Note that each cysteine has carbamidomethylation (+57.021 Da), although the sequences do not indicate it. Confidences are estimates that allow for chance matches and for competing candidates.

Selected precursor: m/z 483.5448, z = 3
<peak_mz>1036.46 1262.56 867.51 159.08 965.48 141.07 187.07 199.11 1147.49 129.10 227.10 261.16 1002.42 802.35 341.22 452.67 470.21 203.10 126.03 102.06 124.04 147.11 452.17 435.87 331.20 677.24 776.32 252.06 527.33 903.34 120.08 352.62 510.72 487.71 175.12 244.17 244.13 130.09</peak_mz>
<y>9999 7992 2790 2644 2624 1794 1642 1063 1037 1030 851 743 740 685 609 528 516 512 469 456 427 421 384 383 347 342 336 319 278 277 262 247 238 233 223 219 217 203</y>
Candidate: GEPEPHY(+79.97)AQVNK (confidence 0.99)
Chemical formula: C60H90N17O23P; Theoretical neutral mass: 1447.6133 Da; Bond coverage: 6 of 11; From protein: Tight junction protein ZO-1-like (A0A913X555); Taxon: Exaiptasia diaphana; Observed mass: 1447.613 Da; Residues the ladder does not order: G1-E2, P3-E4, Y7-V10
Labelled peaks:
* 102.06 = E immonium
* 129.10 = y1-H2O
* 130.09 = y1-NH3
* 147.11 = y1
* 159.08 = a2
* 187.07 = b2
* 199.11 = int(EP-CO)
* 227.10 = int(EP)
* 244.13 = y2-NH3
* 261.16 = y2
* 470.21 = y7 2+
* 677.24 = int(PHY(+79.97)AQ)
* 802.35 = y6
* 1036.46 = y8
* 1147.49 = y9-H2O
* 1262.56 = y10

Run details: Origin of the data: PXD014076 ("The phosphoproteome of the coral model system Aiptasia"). The sample was obtained from Exaiptasia diaphana. Sample details: material: whole anemones; extract: TiO2 phosphopeptide enrichment after high pH fractionation. Protein cleavage by trypsin. Fragment peaks have been charge-reduced to 1+ wherever their charge could be determined.